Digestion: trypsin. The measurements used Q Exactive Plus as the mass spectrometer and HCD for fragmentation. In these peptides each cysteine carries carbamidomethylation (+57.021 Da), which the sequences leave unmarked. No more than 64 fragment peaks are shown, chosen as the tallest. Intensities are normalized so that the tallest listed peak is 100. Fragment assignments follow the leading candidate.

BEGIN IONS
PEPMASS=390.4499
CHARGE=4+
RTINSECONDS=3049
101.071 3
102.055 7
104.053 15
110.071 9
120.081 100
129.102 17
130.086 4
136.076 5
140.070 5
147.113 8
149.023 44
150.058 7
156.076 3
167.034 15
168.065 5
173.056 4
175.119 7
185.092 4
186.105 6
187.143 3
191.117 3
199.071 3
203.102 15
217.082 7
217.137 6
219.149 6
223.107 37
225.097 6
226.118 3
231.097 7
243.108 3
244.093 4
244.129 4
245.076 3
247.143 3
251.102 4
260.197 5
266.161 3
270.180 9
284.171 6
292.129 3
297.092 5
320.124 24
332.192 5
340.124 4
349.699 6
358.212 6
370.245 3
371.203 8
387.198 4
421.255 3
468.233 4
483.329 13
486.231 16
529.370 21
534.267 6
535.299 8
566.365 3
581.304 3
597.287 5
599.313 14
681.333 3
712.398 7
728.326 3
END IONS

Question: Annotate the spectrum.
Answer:
y1-H2O	129.102
y4	486.231
imm M	104.053
a2	203.102
y5	599.313
imm H	110.071
y1	147.113
y3	371.203
b2	231.097
imm E	102.055
y6	712.398
y3^2	186.105
y2	284.171
y1-NH3	130.086
y2-H2O	266.161
y5-H2O	581.304

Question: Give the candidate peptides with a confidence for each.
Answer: TEEDKIMLLDSHK - 0.99

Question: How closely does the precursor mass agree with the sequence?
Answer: Calc. m/z 390.4500, error -0.2 ppm.

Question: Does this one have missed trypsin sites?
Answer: 1 skipped, after K5.

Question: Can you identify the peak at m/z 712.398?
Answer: The identity of the m/z 712.398 peak is y6: the last 6 residues (LLDSHK), charge 1+.